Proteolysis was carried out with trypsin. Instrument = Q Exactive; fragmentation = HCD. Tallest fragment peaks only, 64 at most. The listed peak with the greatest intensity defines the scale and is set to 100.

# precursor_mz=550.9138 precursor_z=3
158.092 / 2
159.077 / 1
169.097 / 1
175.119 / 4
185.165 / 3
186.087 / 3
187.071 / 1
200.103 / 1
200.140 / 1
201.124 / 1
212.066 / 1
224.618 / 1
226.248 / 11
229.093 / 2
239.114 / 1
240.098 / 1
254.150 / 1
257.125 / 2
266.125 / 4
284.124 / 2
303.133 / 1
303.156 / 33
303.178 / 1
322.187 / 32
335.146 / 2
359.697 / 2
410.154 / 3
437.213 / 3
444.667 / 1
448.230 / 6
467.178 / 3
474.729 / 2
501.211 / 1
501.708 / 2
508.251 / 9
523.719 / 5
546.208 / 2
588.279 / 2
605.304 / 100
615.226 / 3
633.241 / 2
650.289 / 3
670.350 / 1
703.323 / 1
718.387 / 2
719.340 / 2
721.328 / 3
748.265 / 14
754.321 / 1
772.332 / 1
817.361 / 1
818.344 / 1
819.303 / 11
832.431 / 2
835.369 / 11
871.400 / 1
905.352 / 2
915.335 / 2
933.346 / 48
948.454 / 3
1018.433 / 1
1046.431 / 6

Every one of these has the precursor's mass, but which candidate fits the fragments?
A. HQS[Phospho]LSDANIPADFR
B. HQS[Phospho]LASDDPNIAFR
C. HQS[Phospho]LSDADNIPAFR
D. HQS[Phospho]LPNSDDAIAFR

Pick A, HQS[Phospho]LSDANIPADFR. The counts of b and y ions that match are 19 for A, 7 for B, 9 for C and 4 for D.

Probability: 98%
Peak labels: y1 +R at 175.119, y2 +F at 322.187, y3 +D at 437.213, y4 +A at 508.251, y5 +P at 605.304, y5^2+ at 303.156, y6 +I at 718.387, y6^2+ at 359.697, y7 +N at 832.431, b2 +HQ at 266.125, b4 +S[Phospho]L at 546.208, b5 +S at 633.241, b6 +D at 748.265, b7 +A at 819.303, b7^2+ at 410.154, b8 +N at 933.346, b8^2+ at 467.178, b9 +I at 1046.431, b9^2+ at 523.719, y1-17 at 158.092, y5-17 at 588.279, b3-98 at 335.146, b4-98 at 448.230, b4-98^2+ at 224.618, b5-18 at 615.226, b6-98 at 650.289, b7-98 at 721.328, b8-98 at 835.369, b8-18 at 915.335, b9-98 at 948.454, b9-98^2+ at 474.729, a8 at 905.352, a9 at 1018.433, internal DA-28 at 159.077, internal PA at 169.097, internal AN at 186.087, internal DA at 187.071, internal LS at 201.124, internal PAD at 284.124